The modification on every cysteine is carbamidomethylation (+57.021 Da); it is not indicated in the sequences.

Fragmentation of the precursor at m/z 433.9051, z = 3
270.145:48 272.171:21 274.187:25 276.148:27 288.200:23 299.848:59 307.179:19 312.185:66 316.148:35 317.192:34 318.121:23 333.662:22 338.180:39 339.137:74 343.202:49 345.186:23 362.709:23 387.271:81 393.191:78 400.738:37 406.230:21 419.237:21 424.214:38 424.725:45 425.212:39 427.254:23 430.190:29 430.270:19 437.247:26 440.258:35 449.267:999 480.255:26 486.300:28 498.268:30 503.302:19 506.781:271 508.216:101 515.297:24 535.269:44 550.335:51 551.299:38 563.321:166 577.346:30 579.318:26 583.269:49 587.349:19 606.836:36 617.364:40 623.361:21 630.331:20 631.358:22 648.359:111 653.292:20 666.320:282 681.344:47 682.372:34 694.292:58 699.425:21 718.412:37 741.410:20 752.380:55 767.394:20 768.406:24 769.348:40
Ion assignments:
449.27 → y8++
506.78 → y9++
563.32 → y10++
583.27 → b6-H2O+
270.15 → b3-H2O+
400.74 → y7++
606.84 → y11++
316.15 → internal-SID
440.26 → y8-H2O++
498.27 → y9-NH3++
272.17 → y2+
699.43 → y6+
767.39 → b8-H2O+
Top candidate: SSIDPTAISRPR (prob. 99%)
Modifications: none; Molecular formula: C54H94N18O19; Theoretical neutral mass: 1298.6943 Da; Error: -0.6 ppm; Explained intensity: 45%; Cleavages seen: 7 of 11; Protein: Serine/threonine protein kinase (MXAN_1163, Q1DD50); Location: 2-13; Neutral mass: 1298.693 Da; Order not fixed by the main ion series: A7-R10, P11-R12

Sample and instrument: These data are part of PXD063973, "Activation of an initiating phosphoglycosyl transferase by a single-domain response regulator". The sample comes from Myxococcus xanthus DK 1622. Sample conditions: strain: DK1622 background; material: cells. Enzyme used for proteolysis: trypsin. Instrument = Orbitrap Exploris 480; fragmentation = HCD.